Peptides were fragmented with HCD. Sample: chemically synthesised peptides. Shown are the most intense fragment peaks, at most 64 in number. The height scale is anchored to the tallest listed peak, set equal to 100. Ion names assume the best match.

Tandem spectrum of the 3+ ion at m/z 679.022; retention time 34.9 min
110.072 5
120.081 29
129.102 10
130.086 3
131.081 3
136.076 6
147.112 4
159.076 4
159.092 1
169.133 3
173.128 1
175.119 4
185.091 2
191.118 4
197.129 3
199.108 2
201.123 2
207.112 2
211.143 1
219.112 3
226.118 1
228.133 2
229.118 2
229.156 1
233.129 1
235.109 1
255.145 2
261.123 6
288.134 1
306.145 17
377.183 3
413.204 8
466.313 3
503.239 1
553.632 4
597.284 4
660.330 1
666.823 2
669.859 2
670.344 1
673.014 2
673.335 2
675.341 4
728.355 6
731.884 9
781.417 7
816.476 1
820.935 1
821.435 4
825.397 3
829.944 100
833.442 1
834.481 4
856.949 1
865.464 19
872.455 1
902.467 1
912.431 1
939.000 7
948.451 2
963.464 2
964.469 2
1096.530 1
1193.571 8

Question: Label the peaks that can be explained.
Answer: 120.081 [imm(F)] | 131.081 [a2] | 159.076 [b2] | 169.133 [internal PV-28] | 175.119 [y1] | 185.091 [internal PS] | 191.118 [internal AF-28] | 197.129 [internal PV] | 219.112 [internal AF] | 226.118 [internal PQ] | 255.145 [y2-17] | 288.134 [b3-18] | 306.145 [b3] | 377.183 [b4] | 413.204 [y7^2] | 466.313 [internal PVLR] | 503.239 [y4] | 597.284 [y11^2] | 666.823 [y12-17^2] | 673.014 [precursor-18^3] | 675.341 [y12^2] | 728.355 [y6] | 731.884 [y13^2] | 781.417 [y14^2] | 820.935 [y15-18^2] | 821.435 [y15-17^2] | 825.397 [y7] | 829.944 [y15^2] | 856.949 [y16-17^2] | 865.464 [y16^2] | 912.431 [y8] | 939.000 [y17^2] | 1096.530 [y10] | 1193.571 [y11]

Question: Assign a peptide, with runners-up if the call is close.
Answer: SAFAPVLRPPSSPPQAC[Carbamidomethyl]PR
Estimated probability: 0.99
Other contenders: none in contention

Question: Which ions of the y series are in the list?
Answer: y1, y4, y6, y7, y8, y10, y11, y12, y13, y14, y15, y16 and y17.

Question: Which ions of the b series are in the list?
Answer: b2, b3 and b4.

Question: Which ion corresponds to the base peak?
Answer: For m/z 829.944, the assignment is y15^2: the last 15 residues (PVLRPPSSPPQACPR), charge 2+.